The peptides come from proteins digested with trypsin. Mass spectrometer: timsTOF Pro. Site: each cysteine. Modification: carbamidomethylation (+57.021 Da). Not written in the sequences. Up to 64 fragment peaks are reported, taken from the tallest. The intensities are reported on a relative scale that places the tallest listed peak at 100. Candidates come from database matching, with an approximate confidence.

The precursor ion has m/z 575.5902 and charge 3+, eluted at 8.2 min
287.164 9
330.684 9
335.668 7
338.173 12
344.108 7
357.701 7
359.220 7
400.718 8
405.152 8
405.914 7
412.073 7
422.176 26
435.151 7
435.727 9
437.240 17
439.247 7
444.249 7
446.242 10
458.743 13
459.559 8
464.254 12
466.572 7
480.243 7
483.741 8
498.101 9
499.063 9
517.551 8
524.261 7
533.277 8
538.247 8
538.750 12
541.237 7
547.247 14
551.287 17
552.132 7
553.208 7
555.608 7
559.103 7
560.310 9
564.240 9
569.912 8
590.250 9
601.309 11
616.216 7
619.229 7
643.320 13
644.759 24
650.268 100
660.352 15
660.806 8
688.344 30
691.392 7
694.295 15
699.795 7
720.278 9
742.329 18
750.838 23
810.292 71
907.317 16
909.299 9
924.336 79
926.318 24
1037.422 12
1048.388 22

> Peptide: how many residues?
14 amino acid residues.

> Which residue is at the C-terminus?
R = arginine.

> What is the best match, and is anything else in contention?
SHLVNHLNCPMCSR (99%)

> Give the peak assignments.
- y_3+, 422.176
- y_4+, 553.208
- y_5+, 650.268
- y_6+, 810.292
- y_7+, 924.336
- y_8+, 1037.422
- y_10++, 644.759
- y_11++, 694.295
- y_12++, 750.838
- b_3+, 338.173
- b_4+, 437.240
- b_5+, 551.287
- b_6+, 688.344
- b_9++, 538.247
- y_3-NH3+, 405.152
- y_7-NH3+, 907.317
- y_12-NH3++, 742.329
- b_5-H2O+, 533.277
- b_6-H2O++, 335.668
- a_6+, 660.352
- precursor-NH3+++, 569.912
- HLVN internal, 464.254

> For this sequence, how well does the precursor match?
The mass error is -12.6 ppm, as the calculated m/z is 575.5974.